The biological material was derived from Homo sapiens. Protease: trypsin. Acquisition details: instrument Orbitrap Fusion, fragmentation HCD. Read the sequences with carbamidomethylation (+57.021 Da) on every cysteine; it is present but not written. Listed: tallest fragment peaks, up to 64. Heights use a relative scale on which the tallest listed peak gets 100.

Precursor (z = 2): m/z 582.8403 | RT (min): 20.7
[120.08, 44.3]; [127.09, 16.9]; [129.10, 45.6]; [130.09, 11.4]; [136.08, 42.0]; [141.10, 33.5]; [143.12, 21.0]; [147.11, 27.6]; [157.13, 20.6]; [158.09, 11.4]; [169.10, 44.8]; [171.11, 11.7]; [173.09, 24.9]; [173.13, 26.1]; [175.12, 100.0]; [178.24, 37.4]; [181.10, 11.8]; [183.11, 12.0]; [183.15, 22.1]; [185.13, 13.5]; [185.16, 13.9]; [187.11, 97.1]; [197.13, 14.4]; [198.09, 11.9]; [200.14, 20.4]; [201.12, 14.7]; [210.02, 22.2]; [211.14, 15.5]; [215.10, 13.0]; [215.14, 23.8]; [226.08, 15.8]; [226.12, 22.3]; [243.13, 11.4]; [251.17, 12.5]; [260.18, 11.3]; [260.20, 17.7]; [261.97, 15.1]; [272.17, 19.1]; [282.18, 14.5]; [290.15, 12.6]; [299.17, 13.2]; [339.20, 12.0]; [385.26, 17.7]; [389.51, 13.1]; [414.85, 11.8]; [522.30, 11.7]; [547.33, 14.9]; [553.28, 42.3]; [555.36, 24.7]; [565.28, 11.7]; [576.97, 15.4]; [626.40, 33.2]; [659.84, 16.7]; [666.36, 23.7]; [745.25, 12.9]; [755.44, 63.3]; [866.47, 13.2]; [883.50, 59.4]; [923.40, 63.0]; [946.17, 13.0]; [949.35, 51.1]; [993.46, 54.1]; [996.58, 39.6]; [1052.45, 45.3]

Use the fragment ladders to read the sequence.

Precursor m/z = 582.8403, charge = 2+, neutral mass = 1163.666 Da.

y fragments, read from the C-terminus, starting with one water and one proton (19.018):
y1 175.12: +156.10 = R
y2 272.17: +97.05 = P
y3 385.26: +113.09 = L/I
y5 555.36: +170.10 = a gap that could be A + V, or G + L/I
y6 626.40: +71.04 = A
y7 755.44: +129.04 = E
y8 883.50: +128.06 = Q
y9 996.58: +113.08 = L/I
What is left from the last y ion to MH+: 168.09 = a gap that could be A + P

b series, read from the N-terminus, starting from a proton (1.007):
b2 169.10: +168.09 = a gap that could be A + P
b3 282.18: +113.08 = L/I

Combined: [168.09 Da]LQEA[170.10 Da]LPR. These steps give only the mass of each gap. L is written for L/I.

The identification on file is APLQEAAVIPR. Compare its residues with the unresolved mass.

168.09: AP, 168.090 by calculation
170.10: AV, 170.106 by calculation
The whole peptide comes to 1163.666 Da, against 1163.666 measured.

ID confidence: very strong
Interpreted peaks: 141.10: a2, 158.09: y1-NH3, 169.10: b2, 175.12: y1, 272.17: y2, 282.18: b3, 339.20: int(PLQ), 385.26: y3, 547.33: y10 2+, 555.36: y5, 626.40: y6, 755.44: y7, 866.47: y8-NH3, 883.50: y8, 996.58: y9